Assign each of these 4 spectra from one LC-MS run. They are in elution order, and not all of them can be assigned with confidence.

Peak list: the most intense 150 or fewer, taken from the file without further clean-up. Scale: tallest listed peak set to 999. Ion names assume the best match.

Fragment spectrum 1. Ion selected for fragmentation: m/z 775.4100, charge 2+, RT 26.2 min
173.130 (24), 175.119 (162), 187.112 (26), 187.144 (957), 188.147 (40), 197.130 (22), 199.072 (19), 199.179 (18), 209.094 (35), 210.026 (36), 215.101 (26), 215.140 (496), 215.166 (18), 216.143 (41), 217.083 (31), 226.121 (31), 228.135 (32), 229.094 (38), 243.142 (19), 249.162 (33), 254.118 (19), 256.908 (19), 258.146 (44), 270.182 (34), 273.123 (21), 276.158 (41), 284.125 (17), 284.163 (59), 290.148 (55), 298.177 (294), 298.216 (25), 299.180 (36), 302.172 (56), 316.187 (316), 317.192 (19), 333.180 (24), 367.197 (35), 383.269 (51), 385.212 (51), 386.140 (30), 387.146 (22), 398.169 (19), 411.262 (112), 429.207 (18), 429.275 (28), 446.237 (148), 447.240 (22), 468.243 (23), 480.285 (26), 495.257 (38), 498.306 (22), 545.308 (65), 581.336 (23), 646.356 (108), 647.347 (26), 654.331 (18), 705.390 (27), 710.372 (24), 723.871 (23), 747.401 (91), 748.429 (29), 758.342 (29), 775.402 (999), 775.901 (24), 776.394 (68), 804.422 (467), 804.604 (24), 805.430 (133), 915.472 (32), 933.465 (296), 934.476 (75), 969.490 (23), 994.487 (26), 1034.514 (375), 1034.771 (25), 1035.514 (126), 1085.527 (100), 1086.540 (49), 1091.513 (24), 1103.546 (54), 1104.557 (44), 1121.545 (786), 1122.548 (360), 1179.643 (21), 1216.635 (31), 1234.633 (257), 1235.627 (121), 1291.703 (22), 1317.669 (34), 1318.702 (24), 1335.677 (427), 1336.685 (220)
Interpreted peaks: 175.119 = y1 +R, 290.148 = y2 +D, 446.237 = y4 +GV, 545.308 = y5 +V, 646.356 = y6 +T, 747.401 = y7 +T, 804.422 = y8 +G, 933.465 = y9 +E, 1034.514 = y10 +T, 1121.545 = y11 +S, 1234.633 = y12 +L, 1335.677 = y13 +T, 215.140 = b2 +TI, 316.187 = b3 +T, 429.275 = b4 +L, 273.123 = y2-17, 429.207 = y4-17, 1103.546 = y11-18, 1317.669 = y13-18, 197.130 = b2-18, 298.177 = b3-18, 411.262 = b4-18, 187.144 = a2, 258.146 = int TVG, 284.163 = int TLS-18, 302.172 = int TLS, 188.147 = a2 13C, 216.143 = b2 13C, 299.180 = b3-18 13C, 317.192 = b3 13C, 447.240 = y4 13C, 805.430 = y8 13C, 934.476 = y9 13C, 1035.514 = y10 13C, 1104.557 = y11-18 13C, 1122.548 = y11 13C, 1235.627 = y12 13C, 1336.685 = y13 13C
Top hit: TITLSTEGTTVGVDR (prob. 0.99)
Modifications: none
Elemental formula: C64H112N18O26
Precursor error: +3.8 ppm

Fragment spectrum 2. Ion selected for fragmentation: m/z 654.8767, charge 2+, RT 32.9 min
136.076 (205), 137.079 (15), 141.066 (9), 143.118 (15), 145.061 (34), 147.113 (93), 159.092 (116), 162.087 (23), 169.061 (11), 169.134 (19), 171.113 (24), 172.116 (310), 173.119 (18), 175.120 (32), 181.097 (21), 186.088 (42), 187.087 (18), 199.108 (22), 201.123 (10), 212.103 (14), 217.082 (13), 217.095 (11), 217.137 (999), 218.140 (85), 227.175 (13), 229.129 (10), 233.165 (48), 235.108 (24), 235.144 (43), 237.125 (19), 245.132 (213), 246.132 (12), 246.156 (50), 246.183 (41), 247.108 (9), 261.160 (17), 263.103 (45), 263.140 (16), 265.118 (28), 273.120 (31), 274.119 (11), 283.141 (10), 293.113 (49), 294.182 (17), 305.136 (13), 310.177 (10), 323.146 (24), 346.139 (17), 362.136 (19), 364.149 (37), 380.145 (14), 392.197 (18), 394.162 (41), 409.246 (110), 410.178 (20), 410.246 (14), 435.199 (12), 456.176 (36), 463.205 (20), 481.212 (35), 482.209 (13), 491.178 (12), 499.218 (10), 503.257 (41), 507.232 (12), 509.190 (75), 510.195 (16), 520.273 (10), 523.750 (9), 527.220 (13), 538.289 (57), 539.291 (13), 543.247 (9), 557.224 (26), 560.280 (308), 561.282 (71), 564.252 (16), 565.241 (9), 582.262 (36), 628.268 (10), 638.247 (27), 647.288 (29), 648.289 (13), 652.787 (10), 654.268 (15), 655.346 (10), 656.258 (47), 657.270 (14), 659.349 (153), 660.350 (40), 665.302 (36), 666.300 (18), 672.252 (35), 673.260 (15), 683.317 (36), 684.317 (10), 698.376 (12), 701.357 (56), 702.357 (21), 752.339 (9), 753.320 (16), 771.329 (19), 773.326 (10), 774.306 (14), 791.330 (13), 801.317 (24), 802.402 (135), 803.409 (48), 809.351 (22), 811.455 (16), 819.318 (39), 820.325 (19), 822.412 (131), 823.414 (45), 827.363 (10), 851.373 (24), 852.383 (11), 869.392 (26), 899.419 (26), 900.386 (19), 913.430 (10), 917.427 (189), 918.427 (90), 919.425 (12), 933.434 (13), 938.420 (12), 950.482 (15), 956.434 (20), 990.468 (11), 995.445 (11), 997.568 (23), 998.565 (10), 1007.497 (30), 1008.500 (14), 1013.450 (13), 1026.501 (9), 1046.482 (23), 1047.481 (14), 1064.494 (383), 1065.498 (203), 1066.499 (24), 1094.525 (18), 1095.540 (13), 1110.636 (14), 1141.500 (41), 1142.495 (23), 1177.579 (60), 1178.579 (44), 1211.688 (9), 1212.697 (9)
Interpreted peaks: 147.113 = y1 +K, 310.177 = y2 +Y, 698.376 = y6, 811.455 = y7 +L, 997.568 = y9 +SV, 1110.636 = y10 +L, 1211.688 = y11 +T, 199.108 = b2 +PT, 181.097 = b2-18, 294.182 = b3-18, 171.113 = a2, 136.076 = Y immonium, 137.079 = Y immonium 13C, 998.565 = y9 13C, 1212.697 = y11 13C
Top hit: PTLSVLSTSIYK (prob. 0.30)

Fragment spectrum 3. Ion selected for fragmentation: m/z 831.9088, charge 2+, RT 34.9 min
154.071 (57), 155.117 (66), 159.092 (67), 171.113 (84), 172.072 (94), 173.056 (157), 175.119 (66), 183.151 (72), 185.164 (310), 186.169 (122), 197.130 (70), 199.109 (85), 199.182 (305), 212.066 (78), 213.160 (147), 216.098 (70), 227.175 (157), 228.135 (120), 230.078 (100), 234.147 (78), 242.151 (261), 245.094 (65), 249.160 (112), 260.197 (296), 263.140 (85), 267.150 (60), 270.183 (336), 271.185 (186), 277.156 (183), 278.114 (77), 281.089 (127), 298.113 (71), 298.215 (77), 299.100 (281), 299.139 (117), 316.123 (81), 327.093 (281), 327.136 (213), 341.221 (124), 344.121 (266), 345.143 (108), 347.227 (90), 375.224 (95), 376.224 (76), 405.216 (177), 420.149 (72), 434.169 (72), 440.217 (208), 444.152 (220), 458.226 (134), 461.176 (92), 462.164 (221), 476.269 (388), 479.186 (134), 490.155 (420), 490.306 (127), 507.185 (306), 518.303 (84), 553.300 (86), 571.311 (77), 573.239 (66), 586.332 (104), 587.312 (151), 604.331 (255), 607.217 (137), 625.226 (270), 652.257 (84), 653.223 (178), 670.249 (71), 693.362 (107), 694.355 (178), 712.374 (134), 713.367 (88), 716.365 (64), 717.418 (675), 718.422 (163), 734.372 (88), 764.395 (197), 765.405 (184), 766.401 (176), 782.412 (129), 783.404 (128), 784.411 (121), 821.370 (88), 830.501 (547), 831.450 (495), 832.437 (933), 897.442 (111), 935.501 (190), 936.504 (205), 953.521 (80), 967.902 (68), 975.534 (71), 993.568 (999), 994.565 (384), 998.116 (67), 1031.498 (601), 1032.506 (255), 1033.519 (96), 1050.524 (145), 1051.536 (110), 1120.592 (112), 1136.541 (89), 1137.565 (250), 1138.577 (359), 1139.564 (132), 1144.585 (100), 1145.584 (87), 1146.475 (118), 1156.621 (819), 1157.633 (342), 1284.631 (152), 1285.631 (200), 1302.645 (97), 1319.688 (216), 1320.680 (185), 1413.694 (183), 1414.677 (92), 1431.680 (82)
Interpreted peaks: 260.197 = y2 +IK, 375.224 = y3 +D, 476.269 = y4 +T, 604.331 = y5 +Q, 717.418 = y6 +L, 993.568 = y8 +YI, 1156.621 = y9 +Y, 1319.688 = y10 +Y, 173.056 = b2 +N[Deamidated]G, 230.078 = b3 +G, 344.121 = b4 +N, 507.185 = b5 +Y, 670.249 = b6 +Y, 587.312 = y5-17, 212.066 = b3-18, 327.093 = b4-17, 490.155 = b5-17, 653.223 = b6-17, 316.123 = a4, 479.186 = a5, 345.143 = int QTD, 440.217 = int YYI, 458.226 = int LQTD, 553.300 = int YYIL, 718.422 = y6 13C, 994.565 = y8 13C, 1157.633 = y9 13C, 1320.680 = y10 13C
Top hit: N[Deamidated]GGNYYYILQTDIK (prob. 0.85)
Modifications: deamidation on N1
Elemental formula: C76H111N17O25
Precursor error: +5.6 ppm

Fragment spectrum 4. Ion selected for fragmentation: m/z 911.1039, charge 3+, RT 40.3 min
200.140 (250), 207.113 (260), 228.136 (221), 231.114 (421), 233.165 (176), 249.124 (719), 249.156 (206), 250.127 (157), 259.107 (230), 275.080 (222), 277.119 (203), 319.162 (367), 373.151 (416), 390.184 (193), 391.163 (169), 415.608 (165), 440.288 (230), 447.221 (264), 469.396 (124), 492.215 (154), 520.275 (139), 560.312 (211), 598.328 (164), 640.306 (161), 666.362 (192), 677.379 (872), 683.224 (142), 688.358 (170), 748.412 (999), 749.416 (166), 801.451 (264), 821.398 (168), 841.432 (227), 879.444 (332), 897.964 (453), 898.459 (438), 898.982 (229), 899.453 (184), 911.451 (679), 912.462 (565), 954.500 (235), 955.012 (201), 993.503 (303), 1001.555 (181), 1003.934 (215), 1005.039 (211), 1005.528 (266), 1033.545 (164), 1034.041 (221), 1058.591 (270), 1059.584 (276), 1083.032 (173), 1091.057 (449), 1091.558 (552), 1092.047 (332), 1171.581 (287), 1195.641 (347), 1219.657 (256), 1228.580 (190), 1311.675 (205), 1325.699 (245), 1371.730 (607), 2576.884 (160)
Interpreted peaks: 319.162 = y3 +GDK, 447.221 = y4 +Q, 560.312 = y5 +L, 688.358 = y6 +Q, 801.451 = y7 +I, 1001.555 = y9 +SI, 1058.591 = y10 +G, 1195.641 = y11 +H, 598.328 = y11^2, 841.432 = y15^2, 897.964 = y16^2 +I, 954.500 = y17^2 +I, 1005.039 = y18^2 +T, 1033.545 = y19^2 +G, 1091.057 = y20^2 +N[Deamidated], 277.119 = b2 +EF, 391.163 = b3 +N, 259.107 = b2-18, 373.151 = b3-18, 249.124 = a2, 250.127 = a2 13C, 898.459 = y16^2 13C, 1034.041 = y19^2 13C, 1091.558 = y20^2 13C
Top hit: EFNC[Carbamidomethyl]N[Deamidated]GTIIEDIEHGSIIQLQGDK (prob. 0.90)
Modifications: carbamidomethylation on C4 and deamidation on N5
Elemental formula: C116H183N31O43S
Precursor error: +3.4 ppm

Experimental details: Conditions of this sample: organism: Plasmodium falciparum; strain: NF54; extract: streptavidin pull-down of biotinylated proteins; method: nanoLC-MS/MS Orbitrap Exploris 480 DDA positive mode. The peptides come from proteins digested with trypsin. Peptides were fragmented with HCD.